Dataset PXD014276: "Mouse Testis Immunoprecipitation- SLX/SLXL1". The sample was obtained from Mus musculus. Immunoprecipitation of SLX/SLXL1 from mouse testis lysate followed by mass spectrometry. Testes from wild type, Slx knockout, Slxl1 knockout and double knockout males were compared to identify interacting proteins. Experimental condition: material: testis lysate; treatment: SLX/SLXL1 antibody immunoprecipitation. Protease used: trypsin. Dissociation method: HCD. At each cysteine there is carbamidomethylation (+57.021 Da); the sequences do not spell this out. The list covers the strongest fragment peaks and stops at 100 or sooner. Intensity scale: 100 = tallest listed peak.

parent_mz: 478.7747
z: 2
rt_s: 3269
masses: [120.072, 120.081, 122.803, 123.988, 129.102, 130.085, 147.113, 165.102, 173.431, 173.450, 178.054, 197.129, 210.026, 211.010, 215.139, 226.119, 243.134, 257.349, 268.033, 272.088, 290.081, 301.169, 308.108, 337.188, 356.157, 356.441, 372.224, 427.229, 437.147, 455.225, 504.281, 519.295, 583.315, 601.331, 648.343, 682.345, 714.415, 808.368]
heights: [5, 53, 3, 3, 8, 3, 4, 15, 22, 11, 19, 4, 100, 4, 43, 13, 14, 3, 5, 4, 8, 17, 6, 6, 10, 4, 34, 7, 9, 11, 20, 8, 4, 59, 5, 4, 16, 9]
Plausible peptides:
* EILPSGNVK: secure
Formula: C42H73N11O14
Monoisotopic mass: 955.5338 Da
Error: +1.0 ppm
Cleavages seen: 4 of 8
Protein: Tudor domain-containing protein 1 (Tdrd1, Q99MV1)
Protein's organism: Mus musculus
Neutral mass: 955.535 Da
Residues the ladder does not order: E1-I2, S5-V8
Explained peaks: y1-H2O = 129.102, y1-NH3 = 130.085, y1 = 147.113, a2 = 215.139, b2 = 243.134, y6²⁺ = 301.169, internal PSGN = 356.157, internal PSGNV = 455.225, y5 = 504.281, y6-H2O = 583.315, y6 = 601.331, y7 = 714.415
Looks chimeric with: FCEFPQK, 2+, precursor 478.22. Ions: b2 = 308.108, y3 = 372.224, b3 = 437.147, y4 = 519.295, y6 = 808.368